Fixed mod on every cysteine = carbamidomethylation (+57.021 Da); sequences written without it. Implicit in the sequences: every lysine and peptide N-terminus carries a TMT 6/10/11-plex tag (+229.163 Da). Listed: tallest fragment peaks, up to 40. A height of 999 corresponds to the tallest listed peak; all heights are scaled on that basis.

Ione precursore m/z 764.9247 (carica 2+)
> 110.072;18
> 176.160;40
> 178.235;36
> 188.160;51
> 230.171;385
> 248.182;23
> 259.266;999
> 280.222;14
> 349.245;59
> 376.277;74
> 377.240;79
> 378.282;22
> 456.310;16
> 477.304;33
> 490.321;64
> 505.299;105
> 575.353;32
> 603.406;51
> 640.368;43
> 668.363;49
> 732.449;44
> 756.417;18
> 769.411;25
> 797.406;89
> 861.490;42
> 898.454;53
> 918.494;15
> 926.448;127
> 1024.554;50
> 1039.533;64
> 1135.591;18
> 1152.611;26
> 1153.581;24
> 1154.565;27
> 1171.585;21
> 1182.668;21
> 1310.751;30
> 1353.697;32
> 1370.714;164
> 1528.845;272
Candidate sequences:
- FQYEELNK, probability 99%
Modified residues: only the fixed ones
Calculated mass: 1527.8339 Da
Protein match: Benzaldehyde dehydrogenase YfmT (yfmT, O06478)
Protein's organism: Bacillus subtilis
Order not fixed by the main ion series: none
Fragment annotation:
mz,ion
230.171,cleaved tag
1528.845,parent
926.448,b5
505.299,b2
797.406,b4
377.240,b1
376.277,y1
1039.533,b6
490.321,y2
349.245,a1
898.454,a5
603.406,y3
1024.554,y6
668.363,b3
732.449,y4
640.368,a3
861.490,y5
477.304,a2
1152.611,y7
769.411,a4
1153.581,b7
1135.591,y7-NH3
756.417,parent-NH3++

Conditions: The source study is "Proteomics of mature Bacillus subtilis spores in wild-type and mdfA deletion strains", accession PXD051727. Taxonomy: Bacillus subtilis PY79. Conditions of this sample: strain: PY79; material: mature spores; extract: high pH reversed-phase peptide fraction; fraction: 4. Protein digestion was performed with trypsin. Source instrument: Orbitrap Fusion.